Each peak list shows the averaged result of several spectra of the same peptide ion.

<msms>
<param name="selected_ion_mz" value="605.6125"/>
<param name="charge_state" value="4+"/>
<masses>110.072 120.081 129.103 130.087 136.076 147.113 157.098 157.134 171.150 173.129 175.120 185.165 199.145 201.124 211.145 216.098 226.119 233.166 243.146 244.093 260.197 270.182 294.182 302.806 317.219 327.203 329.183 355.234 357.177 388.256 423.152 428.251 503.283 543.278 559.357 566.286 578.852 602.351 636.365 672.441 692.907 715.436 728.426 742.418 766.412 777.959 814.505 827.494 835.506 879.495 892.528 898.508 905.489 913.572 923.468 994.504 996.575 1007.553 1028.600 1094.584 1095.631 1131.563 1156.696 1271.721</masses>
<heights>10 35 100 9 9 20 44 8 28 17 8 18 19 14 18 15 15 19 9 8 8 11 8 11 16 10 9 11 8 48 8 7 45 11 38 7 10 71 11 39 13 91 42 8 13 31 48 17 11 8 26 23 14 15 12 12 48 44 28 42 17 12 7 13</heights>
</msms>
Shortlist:
  PGSIVRGVVVAIDKDVVLVDAGLK, secure, 99%
Modifications: none
Calculated mass: 2418.4210 Da
Protein match: Small ribosomal subunit protein bS1 (rpsA, P0AG67)
Residues: 20-43
Interpreted peaks: 129.103 y1-H2O, 715.436 y7, 602.351 y6, 388.256 y4, 814.505 y8, 503.283 y5, 157.098 GV internal, 728.426 y14++, 777.959 y15++, 171.150 VV-CO internal, 1028.600 y10, 147.113 y1, 199.145 VV internal, 173.129 SI-CO internal, 827.494 y16++, 317.219 y3, 913.572 y9, 201.124 SI internal, 692.907 y13++, 1271.721 y12, 355.234 GVVV internal, 270.182 VVA internal, 636.365 y12++, 578.852 y11++, 130.087 y1-NH3, 260.197 y2, 357.177 DAGL internal, 244.093 DAG internal, 428.251 AIDK internal, 1156.696 y11

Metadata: Sample from Escherichia coli. Fragmentation was carried out by HCD.